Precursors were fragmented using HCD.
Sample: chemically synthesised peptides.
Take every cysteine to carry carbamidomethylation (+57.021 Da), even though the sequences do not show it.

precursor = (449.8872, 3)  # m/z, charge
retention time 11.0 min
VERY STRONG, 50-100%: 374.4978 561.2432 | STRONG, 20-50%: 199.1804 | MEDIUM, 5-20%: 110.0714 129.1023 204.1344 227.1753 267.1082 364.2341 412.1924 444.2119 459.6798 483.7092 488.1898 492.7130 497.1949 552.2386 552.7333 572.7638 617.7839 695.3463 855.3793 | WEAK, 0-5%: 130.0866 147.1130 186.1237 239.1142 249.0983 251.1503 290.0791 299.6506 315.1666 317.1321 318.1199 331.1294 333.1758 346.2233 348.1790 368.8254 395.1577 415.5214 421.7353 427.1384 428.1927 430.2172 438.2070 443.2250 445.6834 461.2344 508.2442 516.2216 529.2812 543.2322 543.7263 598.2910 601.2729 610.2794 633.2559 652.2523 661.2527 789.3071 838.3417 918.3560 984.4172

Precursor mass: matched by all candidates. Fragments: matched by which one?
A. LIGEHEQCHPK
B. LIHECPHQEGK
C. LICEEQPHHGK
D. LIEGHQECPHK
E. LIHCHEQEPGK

B

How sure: near certain, 99%
Assigned peaks:
110.0714 → immonium H
129.1023 → y1-18
130.0866 → y1-17
147.1130 → y1
186.1237 → y2-18
199.1804 → a2
204.1344 → y2
227.1753 → b2
239.1142 → internal-HE-28
249.0983 → internal-HE-18
251.1503 → internal-IH
267.1082 → internal-HE
290.0791 → internal-EC
299.6506 → y5^2
315.1666 → y3-18
333.1758 → y3
346.2233 → b3-18
348.1790 → y6^2
364.2341 → b3
374.4978 → y9^3
412.1924 → y10^3
427.1384 → internal-HEC
428.1927 → y7^2
443.2250 → y4-18
444.2119 → b7^2
461.2344 → y4
483.7092 → y8-18^2
492.7130 → y8^2
508.2442 → b8^2
552.2386 → y9-18^2
552.7333 → y9-17^2
561.2432 → y9^2
572.7638 → b9^2
598.2910 → y5
601.2729 → b10^2
617.7839 → y10^2
695.3463 → y6
838.3417 → y7-17
855.3793 → y7
984.4172 → y8